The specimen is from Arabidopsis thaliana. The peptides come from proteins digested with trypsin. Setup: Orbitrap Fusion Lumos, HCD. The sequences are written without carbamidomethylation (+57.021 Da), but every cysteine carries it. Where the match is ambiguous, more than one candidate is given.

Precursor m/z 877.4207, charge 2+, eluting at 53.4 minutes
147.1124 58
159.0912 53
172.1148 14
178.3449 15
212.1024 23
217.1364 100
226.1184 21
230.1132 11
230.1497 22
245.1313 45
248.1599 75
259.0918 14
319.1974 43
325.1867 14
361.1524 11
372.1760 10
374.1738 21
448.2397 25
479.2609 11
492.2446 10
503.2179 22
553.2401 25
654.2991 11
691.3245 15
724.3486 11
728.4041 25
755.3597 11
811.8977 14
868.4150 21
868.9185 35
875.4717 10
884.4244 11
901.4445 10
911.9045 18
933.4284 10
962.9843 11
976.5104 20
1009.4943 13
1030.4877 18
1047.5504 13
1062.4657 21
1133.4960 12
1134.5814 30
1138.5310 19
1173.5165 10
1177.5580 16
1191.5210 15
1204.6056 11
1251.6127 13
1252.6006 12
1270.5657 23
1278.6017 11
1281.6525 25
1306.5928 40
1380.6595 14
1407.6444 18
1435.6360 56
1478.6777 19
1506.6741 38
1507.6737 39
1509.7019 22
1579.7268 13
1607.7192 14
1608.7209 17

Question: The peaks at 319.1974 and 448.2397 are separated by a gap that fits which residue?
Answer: Between the peaks lies a gap of 129.0423, matching glutamate (E), for which the residue mass is 129.0426.

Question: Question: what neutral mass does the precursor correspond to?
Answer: 1752.827 Da, where the mass equals 2 times (m/z − 1.00728).

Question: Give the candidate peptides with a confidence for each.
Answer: MLEEIEREFEEATK (near certain, 99%)

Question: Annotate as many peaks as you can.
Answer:
147.1124  y1
248.1599  y2
319.1974  y3
448.2397  y4
724.3486  y6
1009.4943  y8
1138.5310  y9
1251.6127  y10
1380.6595  y11
1509.7019  y12
755.3597  y12 2+
811.8977  y13 2+
245.1313  b2
374.1738  b3
503.2179  b4
901.4445  b7
1030.4877  b8
1177.5580  b9
1306.5928  b10
1435.6360  b11
1506.6741  b12
1607.7192  b13
230.1497  y2-H2O
884.4244  b7-NH3
217.1364  a2
1278.6017  a10
1407.6444  a11
1478.6777  a12
1579.7268  a13
868.4150  p-H2O 2+
259.0918  int(EE)
372.1760  int(LEE)
868.9185  p-H2O 2+ isotope
1507.6737  b12 isotope
1608.7209  b13 isotope

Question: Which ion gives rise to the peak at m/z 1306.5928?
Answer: The ion observed at m/z 1306.5928 is b10. It represents the first 10 residues (MLEEIEREFE), charge 1+.

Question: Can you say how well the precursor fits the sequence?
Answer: Theoretical m/z = 877.4193, thus error = +1.6 ppm.